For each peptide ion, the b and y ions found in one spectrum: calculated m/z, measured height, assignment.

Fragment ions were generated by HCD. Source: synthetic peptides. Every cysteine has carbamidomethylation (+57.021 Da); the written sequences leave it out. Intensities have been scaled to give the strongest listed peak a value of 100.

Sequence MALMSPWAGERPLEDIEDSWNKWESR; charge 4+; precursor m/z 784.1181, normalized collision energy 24
	175.1190(2) y1
	203.0849(67) b2
	262.1510(9) y2
	316.1689(64) b3
	447.2094(9) b4
	534.2415(8) b5
	546.7647(8) y8++
	577.2729(3) y4
	604.2782(3) y9++
	725.3415(5) y11++
	749.3539(5) y18+++
	773.0330(3) y19+++
	819.4108(2) y6
	835.0594(3) y20+++
	867.4103(77) y21+++
	896.4210(100) y22+++
	940.1012(74) y23+++
	977.7958(55) y24+++
	1001.4749(24) y25+++
	1005.4901(2) y7

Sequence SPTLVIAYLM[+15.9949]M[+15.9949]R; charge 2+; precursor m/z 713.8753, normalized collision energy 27
	175.1190(5) y1
	185.0921(7) b2
	286.1397(15) b3
	399.2238(40) b4
	469.1898(13) y3
	498.2922(60) b5
	582.2738(17) y4
	611.3763(22) b6
	670.3593(7) y11++
	682.4134(15) b7
	745.3372(48) y5
	816.3743(70) y6
	845.4767(4) b8
	929.4583(100) y7
	958.5608(5) b9
	1028.5267(42) y8
	1141.6108(10) y9
	1242.6584(9) y10

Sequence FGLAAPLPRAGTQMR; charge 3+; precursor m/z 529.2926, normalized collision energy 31
	175.1190(4) y1
	205.0972(16) b2
	318.1812(11) b3
	389.2183(4) b4
	458.7427(4) y8++
	460.2554(1) b5
	515.2847(2) y9++
	563.8111(87) y10++
	599.3297(58) y11++
	634.8483(100) y12++
	691.3903(23) y13++
	719.9010(49) y14++

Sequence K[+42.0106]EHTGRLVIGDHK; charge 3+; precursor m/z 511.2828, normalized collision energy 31
	147.1128(18) y1
	284.1717(51) y2
	300.1554(12) b2
	376.1959(10) b6++
	432.7379(15) b7++
	437.2143(8) b3
	456.2201(3) y4
	482.2722(26) b8++
	497.7932(6) y9++
	538.2620(4) b4
	538.8142(13) b9++
	548.3171(13) y10++
	567.3250(4) b10++
	569.3042(7) y5
	616.8466(34) y11++
	624.8384(100) b11++
	668.3726(2) y6
	681.3679(11) y12++
	693.3679(19) b12++
	781.4567(1) y7
	864.4686(4) b7
	963.5370(6) b8
	1076.6211(3) b9
	1248.6696(13) b11

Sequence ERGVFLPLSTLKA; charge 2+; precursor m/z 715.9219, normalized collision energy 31
	218.1499(74) y2
	286.1510(6) b2
	331.2340(16) y3
	351.7003(7) b6++
	400.2267(66) b7++
	432.2816(6) y4
	442.2408(4) b4
	456.7687(23) b8++
	500.2847(9) b9++
	519.3137(10) y5
	589.3093(11) b5
	651.4006(8) y12++
	702.3933(100) b6
	729.4505(27) y7
	912.5302(33) b8
	999.5622(21) b9
	1100.6099(58) b10
	1145.6929(5) y11
	1213.6940(80) b11